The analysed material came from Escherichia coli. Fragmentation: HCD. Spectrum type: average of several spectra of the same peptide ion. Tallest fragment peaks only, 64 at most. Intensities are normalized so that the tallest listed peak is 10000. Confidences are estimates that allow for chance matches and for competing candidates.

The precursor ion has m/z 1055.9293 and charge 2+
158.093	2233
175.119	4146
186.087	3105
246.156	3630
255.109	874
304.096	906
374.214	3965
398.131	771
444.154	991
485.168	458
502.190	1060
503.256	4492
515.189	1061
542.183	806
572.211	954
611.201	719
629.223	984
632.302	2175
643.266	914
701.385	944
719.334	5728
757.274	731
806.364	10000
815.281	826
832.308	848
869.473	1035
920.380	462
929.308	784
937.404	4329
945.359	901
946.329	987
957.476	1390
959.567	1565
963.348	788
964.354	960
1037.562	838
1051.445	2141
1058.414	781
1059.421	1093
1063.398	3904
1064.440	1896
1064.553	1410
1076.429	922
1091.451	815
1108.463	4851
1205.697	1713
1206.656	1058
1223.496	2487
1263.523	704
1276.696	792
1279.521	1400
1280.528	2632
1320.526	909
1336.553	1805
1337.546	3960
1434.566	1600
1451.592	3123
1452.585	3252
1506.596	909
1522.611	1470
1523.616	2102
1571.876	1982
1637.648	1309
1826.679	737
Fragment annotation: 175.119 y1 +R, 246.156 y2 +A, 374.214 y3 +Q, 503.256 y4 +E, 632.302 y5 +E, 719.334 y6 +S, 806.364 y7 +S, 937.404 y8 +M, 1051.445 y9 +N, 1108.463 y10 +G, 1279.521 y12 +GN, 1336.553 y13 +G, 186.087 b3 +GAG, 920.380 y8-NH3, 572.211 b7-H2O, 158.093 a3, 304.096 int. GMD
Suggested sequence: GAGTGMDANGGNGNMSSEEQAR 0.99
Matched intensity: 47%; Backbone bonds with an ion: 13 of 21; Protein: Peptidoglycan-associated lipoprotein (pal, P0A912); Residues: 38-59; Species: Escherichia coli; Order taken from the database: G1-G3, T4-N9, G11-N12